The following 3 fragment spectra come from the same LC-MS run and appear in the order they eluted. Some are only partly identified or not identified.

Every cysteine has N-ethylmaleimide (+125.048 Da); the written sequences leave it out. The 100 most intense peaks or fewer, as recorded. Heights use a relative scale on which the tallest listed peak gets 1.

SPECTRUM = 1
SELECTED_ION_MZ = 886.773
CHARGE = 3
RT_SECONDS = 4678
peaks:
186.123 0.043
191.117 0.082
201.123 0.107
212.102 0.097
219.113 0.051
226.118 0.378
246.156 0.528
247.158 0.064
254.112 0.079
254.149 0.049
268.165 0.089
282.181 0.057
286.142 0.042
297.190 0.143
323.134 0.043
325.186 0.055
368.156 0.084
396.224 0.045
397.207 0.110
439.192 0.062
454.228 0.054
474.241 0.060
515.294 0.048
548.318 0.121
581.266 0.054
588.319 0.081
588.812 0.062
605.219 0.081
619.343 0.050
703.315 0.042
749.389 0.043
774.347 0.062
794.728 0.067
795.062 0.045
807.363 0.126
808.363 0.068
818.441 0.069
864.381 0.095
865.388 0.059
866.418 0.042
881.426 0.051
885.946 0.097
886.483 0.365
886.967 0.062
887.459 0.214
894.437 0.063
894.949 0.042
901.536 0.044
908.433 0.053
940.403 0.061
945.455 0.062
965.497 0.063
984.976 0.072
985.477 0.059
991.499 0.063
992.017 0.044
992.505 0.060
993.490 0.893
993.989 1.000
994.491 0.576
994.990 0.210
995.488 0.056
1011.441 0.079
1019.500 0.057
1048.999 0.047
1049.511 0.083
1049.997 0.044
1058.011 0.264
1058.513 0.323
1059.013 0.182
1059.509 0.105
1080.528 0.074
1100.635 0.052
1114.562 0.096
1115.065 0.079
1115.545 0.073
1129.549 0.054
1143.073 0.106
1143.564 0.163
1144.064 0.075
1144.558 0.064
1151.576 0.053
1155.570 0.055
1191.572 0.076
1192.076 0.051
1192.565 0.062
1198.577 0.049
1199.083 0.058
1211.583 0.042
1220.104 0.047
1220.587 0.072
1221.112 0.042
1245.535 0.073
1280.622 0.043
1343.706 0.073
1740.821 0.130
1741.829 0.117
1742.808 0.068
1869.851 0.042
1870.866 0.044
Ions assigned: 993.989 [y17++ M+1] | 993.490 [y17++] | 994.491 [y17++ M+2] | 246.156 [y2+] | 1058.513 [y18++ M+1] | 1058.011 [y18++] | 994.990 [y17++ M+3] | 1059.013 [y18++ M+2] | 397.207 [internal PGLE] | 1143.073 [y20++] | 1059.509 [y18++ M+3] | 212.102 [internal GPG] | 1114.562 [y19++] | 268.165 [internal PGL] | 1049.511 [y18-NH3++] | 191.117 [a2+] | 588.319 [y10++] | 1115.065 [y19++ M+1] | 1191.572 [y21++] | 984.976 [y17-NH3++] | 794.728 [y21+++] | 247.158 [y2+ M+1] | 894.437 [y15++] | 985.477 [y17-NH3++ M+1] | 1019.500 [y9+] | 325.186 [internal GPGL] | 219.113 [b2+] | 1192.076 [y21++ M+1] | 1048.999 [y18-H2O++] | 1220.104 [y22++] | 795.062 [y21+++ M+1] | 1211.583 [y22-NH3++]
Likeliest peptide: AFGPGLEPTGCIVDRPAEFTIDAR picked at isotope +1 (90%)
PTMs: only the fixed ones; Elemental formula: C118H181N31O37S; Protein's organism: Rattus norvegicus

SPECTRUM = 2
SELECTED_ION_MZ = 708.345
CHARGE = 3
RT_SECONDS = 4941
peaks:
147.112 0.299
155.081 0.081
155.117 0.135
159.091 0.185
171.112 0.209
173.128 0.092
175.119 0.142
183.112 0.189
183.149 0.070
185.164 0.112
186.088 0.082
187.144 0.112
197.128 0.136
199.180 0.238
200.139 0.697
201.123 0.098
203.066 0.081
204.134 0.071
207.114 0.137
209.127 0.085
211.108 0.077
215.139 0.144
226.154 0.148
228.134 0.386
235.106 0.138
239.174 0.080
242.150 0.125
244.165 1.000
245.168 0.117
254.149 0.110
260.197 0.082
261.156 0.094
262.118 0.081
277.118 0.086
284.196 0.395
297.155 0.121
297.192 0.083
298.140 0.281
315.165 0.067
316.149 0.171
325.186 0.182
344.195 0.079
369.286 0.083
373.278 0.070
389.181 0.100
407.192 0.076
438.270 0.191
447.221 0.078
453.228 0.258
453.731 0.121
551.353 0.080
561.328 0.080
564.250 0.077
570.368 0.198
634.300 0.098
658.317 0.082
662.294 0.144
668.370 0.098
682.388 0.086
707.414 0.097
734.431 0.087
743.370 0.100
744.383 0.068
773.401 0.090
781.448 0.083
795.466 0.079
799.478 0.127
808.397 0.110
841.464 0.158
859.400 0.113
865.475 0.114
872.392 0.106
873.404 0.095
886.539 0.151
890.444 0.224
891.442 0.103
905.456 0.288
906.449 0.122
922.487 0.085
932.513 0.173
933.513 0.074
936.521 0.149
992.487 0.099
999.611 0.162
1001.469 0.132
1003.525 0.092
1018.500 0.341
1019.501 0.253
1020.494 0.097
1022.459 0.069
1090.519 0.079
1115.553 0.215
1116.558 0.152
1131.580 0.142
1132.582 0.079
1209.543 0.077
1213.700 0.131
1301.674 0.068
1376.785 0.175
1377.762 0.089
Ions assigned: 147.112 [y1+] | 936.521 [y8+] | 865.475 [y7+] | 187.144 [y3++] | 734.431 [y6+] | 260.197 [y2+] | 373.278 [y3+]
Likeliest peptide: SPIM(ox)VDSNYYAMDFVLIK picked at isotope +1 (50%); alternatively SPIM(ox)VDSN(deam)YYAMDFVLIK (10%)

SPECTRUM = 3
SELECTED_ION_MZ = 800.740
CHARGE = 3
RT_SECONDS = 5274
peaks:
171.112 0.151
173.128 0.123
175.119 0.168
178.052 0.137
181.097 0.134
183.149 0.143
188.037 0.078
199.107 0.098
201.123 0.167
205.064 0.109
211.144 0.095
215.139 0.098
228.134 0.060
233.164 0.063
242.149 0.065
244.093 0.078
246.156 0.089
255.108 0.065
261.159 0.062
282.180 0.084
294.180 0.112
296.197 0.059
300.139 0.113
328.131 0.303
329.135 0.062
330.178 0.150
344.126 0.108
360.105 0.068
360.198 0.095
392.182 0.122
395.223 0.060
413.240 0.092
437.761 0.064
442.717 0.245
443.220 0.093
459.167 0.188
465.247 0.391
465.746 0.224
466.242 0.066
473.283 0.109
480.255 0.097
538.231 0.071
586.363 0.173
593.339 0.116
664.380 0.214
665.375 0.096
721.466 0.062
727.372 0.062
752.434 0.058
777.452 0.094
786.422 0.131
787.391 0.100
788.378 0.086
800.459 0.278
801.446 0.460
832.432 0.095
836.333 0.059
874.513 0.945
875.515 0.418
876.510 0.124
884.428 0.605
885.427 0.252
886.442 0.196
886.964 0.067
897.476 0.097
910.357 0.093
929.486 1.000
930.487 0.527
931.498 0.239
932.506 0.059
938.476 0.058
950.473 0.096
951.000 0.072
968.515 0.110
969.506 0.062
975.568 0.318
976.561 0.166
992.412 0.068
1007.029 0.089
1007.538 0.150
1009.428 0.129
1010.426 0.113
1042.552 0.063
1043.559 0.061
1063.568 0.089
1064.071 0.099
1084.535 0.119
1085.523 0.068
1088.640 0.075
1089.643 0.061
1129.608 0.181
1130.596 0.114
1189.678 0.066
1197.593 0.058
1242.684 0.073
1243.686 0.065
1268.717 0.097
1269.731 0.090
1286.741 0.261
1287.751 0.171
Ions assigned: 874.513 [y8+] | 875.515 [y8+ M+1] | 975.568 [y9+] | 328.131 [b2+] | 1286.741 [y12+] | 664.380 [y6+] | 459.167 [b3+] | 1287.751 [y12+ M+1] | 175.119 [y1+] | 392.182 [internal YDL] | 593.339 [y5+] | 300.139 [a2+] | 1268.717 [y12-H2O+] | 480.255 [y4+] | 777.452 [y7+] | 413.240 [internal PTLT] | 1269.731 [y12-H2O+ M+1] | 246.156 [y2+] | 282.180 [internal PLA] | 1088.640 [y10+] | 1189.678 [y11+] | 437.761 [y8++] | 329.135 [b2+ M+1] | 1089.643 [y10+ M+1] | 836.333 [b6+]
Likeliest peptide: VCMVYDLYPTLTPLAIAYAR picked at isotope +2 (90%)
PTMs: only the fixed ones; Elemental formula: C112H172N24O30S2; Protein's organism: Rattus norvegicus

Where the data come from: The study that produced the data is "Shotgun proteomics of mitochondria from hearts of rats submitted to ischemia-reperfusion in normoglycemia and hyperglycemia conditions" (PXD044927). The sample derives from Rattus norvegicus. Study of how hyperglycemia affects heart sensitivity to ischemia-reperfusion. Isolated rat hearts were perfused ex vivo with normoglycemic or hyperglycemic Krebs-Henseleit buffer and submitted to ischemia-reperfusion, and cardiac mitochondria were analysed by label-free shotgun proteomics. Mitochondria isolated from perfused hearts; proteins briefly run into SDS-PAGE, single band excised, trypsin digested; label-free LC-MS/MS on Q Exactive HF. The sample: material: cardiac mitochondria; treatment: ex vivo ischemia-reperfusion; medium: hyperglycemic Krebs-Henseleit buffer. The proteins underwent trypsin digestion. Acquired on Q Exactive HF.